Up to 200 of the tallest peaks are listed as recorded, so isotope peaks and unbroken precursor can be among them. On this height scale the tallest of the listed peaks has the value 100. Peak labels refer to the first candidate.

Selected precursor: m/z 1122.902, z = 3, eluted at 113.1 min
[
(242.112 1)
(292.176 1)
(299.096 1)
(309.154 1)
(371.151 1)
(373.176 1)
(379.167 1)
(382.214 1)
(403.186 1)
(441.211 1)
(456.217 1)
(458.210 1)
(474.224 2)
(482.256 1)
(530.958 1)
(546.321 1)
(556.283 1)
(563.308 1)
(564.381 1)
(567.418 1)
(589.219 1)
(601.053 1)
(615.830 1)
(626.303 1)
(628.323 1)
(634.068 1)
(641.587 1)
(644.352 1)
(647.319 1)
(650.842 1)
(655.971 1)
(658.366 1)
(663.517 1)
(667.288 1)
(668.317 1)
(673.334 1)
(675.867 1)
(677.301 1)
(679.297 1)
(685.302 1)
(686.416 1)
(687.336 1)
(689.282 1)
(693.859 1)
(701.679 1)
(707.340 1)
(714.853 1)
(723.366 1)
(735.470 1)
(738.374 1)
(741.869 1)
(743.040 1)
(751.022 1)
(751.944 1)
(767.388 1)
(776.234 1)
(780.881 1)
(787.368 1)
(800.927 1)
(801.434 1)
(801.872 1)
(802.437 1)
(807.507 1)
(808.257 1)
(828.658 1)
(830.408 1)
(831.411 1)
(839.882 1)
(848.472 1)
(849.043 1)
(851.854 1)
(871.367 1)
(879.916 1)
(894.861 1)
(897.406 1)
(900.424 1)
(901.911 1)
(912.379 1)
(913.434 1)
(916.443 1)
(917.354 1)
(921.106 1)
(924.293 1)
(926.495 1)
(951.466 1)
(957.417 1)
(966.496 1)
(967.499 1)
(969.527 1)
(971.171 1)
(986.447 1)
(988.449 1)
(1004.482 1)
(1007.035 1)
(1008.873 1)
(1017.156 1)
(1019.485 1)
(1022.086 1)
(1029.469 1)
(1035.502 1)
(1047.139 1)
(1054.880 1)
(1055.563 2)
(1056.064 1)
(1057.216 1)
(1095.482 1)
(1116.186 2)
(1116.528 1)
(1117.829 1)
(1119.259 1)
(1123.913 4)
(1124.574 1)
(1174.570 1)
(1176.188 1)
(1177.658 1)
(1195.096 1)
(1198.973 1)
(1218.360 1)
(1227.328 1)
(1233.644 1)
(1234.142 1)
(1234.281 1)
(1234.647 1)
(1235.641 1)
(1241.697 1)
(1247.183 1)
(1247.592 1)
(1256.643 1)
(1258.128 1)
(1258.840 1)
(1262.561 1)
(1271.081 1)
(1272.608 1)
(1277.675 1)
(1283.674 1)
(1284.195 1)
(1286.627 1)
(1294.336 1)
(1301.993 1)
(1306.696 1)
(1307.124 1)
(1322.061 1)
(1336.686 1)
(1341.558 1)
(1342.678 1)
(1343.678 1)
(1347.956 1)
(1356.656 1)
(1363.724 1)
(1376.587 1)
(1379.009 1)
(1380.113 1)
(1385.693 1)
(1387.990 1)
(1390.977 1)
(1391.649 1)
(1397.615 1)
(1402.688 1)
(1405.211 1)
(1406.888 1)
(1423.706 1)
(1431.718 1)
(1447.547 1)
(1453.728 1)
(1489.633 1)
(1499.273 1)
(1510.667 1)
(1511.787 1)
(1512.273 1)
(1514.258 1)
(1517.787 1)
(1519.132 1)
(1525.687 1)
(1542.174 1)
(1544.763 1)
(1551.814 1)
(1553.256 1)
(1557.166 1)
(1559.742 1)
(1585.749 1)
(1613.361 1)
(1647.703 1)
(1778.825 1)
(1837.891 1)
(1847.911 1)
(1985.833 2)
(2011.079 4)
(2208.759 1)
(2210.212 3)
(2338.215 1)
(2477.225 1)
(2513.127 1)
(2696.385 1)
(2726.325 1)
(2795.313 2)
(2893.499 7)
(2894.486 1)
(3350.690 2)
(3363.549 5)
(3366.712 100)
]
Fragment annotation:
800.927 y14^2+
2011.079 y18
1055.563 y19^2+ +V
2338.215 y21 +EV
1234.142 y22^2+ +E
1283.674 y23^2+ +V
2893.499 y26 +PTE
1511.787 y27^2+ +E
474.224 b5
900.424 b9
1029.469 b10 +E
1356.656 b13 +EVV
1453.728 b14 +P
3366.712 precursor
1056.064 y19^2+ M+1
1234.647 y22^2+ M+1
2894.486 y26 M+1
Matches:
- AATTEPTEVEEVVPALEPTETLLSEKEINAR, low
Measured neutral mass: 3365.684 Da

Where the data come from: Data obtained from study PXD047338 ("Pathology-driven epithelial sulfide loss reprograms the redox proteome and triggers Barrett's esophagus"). Derived from Homo sapiens. Sample conditions: material: esophageal biopsy. Protease for the digest: trypsin. What were the spectra measured on? timsTOF Pro 2.